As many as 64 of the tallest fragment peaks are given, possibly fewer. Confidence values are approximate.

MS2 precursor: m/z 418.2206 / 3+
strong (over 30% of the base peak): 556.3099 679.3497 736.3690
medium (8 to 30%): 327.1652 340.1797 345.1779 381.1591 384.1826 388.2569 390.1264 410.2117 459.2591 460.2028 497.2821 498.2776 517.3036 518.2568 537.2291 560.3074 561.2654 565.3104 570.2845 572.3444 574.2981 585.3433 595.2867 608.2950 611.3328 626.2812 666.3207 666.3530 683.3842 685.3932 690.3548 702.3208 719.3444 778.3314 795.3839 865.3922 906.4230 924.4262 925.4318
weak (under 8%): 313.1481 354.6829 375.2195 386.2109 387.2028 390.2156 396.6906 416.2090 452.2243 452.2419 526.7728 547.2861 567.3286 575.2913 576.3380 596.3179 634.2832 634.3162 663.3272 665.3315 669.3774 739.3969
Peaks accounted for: 388.26 = y3 +LQK, 517.30 = y4 +E, 795.38 = y6 +DY, 924.43 = y7 +E, 526.77 = y8(2+) +K, 570.28 = y9(2+) +S, 865.39 = b7, 663.33 = y5-17, 906.42 = y7-18, 518.26 = y8-17(2+), 925.43 = y7 isotope
Assignment: LSKEDYELQK
Confidence: 0.90
Also possible: none
Calculated mass: 1251.6347 Da
Bonds covered: 6 of 9
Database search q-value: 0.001
Precursor neutral mass: 1251.640 Da

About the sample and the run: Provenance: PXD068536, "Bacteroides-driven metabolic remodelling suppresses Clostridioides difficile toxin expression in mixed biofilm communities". Origin (species): Phocaeicola dorei CL02T00C15. The study asks how Bacteroides species change Clostridioides difficile toxin expression in mixed biofilms. Proteomics compares Phocaeicola (Bacteroides) dorei biofilms grown alone with biofilms co-cultured with C. difficile, three biological replicates each. Digestion of the proteins employed trypsin. Spectrometer: timsTOF Pro.